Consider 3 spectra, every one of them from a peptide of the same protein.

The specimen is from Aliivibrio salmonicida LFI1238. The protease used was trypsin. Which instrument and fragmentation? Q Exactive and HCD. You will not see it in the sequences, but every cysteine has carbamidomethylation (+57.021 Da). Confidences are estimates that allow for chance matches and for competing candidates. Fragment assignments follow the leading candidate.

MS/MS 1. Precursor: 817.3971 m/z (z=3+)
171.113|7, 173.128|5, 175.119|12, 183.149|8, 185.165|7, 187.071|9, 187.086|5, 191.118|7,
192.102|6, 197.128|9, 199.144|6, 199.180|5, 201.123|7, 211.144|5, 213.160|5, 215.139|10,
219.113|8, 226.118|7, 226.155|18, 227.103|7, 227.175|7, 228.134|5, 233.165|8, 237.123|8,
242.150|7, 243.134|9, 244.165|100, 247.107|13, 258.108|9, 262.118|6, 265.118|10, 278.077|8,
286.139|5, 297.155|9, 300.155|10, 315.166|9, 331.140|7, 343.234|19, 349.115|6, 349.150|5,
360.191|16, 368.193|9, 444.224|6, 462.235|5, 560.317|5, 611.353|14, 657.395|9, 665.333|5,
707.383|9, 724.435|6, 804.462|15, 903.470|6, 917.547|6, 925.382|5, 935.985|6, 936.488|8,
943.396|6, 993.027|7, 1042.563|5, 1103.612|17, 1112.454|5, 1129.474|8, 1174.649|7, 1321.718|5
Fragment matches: 173.128: int. SL-CO; 185.165: int. LV-CO; 187.071: int. GE; 191.118: int. FA-CO; 197.128: int. VP; 201.123: int. SL; 213.160: int. LV; 215.139: int. TL; 219.113: int. FA; 226.155: y2-H2O; 237.123: a2; 243.134: int. EL; 244.165: y2; 247.107: b2-H2O; 258.108: int. AGE; 262.118: int. FN; 265.118: b2; 297.155: int. NSL-H2O; 300.155: int. GEL; 315.166: int. NSL; 331.140: int. FNS-H2O; 343.234: y3; 349.150: int. FNS; 360.191: b3-H2O; 462.235: int. LFNS; 657.395: y6; 804.462: y7; 917.547: y8; 925.382: b8-H2O; 943.396: b8; 1103.612: y10; 1112.454: b9-NH3; 1129.474: b9; 1174.649: y11; 1321.718: y12
Best hit: YTLYGNCAWFAGELFNSLVPK (0.99)

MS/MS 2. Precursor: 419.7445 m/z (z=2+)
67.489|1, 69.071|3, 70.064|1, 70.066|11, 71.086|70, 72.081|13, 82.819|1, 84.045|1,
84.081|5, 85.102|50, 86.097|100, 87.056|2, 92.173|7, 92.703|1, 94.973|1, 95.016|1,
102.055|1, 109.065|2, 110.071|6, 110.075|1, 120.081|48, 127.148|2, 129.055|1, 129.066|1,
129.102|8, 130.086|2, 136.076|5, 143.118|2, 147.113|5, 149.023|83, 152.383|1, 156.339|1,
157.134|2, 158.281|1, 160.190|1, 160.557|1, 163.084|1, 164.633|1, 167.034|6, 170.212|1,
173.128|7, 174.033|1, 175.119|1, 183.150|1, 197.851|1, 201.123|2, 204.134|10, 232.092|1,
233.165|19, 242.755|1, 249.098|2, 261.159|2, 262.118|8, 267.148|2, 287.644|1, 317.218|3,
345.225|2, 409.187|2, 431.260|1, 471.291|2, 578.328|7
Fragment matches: 84.081: immonium K-NH3; 86.097: immonium L/I; 87.056: immonium N; 120.081: immonium F; 129.102: y1-H2O; 130.086: y1-NH3; 147.113: y1; 204.134: y2; 233.165: a2; 261.159: b2; 317.218: y3; 409.187: int. FFN; 431.260: y4; 578.328: y5
Best hit: LFFNIGK (0.99)

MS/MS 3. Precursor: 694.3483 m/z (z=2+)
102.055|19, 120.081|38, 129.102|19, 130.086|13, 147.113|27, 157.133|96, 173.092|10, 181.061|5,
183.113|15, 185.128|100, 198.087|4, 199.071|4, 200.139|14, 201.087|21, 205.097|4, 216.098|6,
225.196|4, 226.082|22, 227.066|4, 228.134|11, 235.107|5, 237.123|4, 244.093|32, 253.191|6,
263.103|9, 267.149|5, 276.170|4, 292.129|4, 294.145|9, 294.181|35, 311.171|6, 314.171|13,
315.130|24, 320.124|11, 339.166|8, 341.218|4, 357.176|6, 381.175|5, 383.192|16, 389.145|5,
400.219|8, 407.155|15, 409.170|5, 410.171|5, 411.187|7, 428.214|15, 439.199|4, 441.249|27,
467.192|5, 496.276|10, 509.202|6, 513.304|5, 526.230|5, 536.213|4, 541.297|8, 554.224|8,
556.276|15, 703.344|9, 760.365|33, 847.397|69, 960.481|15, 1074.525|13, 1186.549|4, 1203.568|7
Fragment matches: 102.055: immonium E; 120.081: immonium F; 129.102: y1-H2O; 130.086: y1-NH3; 147.113: y1; 157.133: a2; 173.092: int. AE-CO; 185.128: b2; 200.139: int. NL-CO; 201.087: int. AE; 205.097: int. GF; 216.098: int. EN-CO; 226.082: int. EN-H2O; 228.134: int. NL; 235.107: int. FD-CO; 244.093: int. EN; 263.103: int. FD; 276.170: y2-H2O; 292.129: int. SGF; 294.181: y2; 314.171: b3; 315.130: int. AEN; 320.124: int. GFD; 339.166: int. ENL-H2O; 357.176: int. ENL; 400.219: a4; 407.155: int. SGFD; 410.171: int. FDF; 411.187: b4-NH3; 428.214: b4; 441.249: y3; 467.192: int. GFDF; 513.304: a5; 541.297: b5; 556.276: y4; 703.344: y5; 760.365: y6; 847.397: y7; 960.481: y8; 1074.525: y9; 1186.549: y10-NH3; 1203.568: y10
Best hit: LAENLSGFDFFK (0.99)

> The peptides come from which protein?
Extracellular protein (VSAL_II0252, B6EQM9).

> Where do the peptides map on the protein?
LFFNIGK (161-167), YTLYGNCAWFAGELFNSLVPK (174-194), LAENLSGFDFFK (421-432).

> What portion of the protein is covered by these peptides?
40 of 434 residues, which is 9%.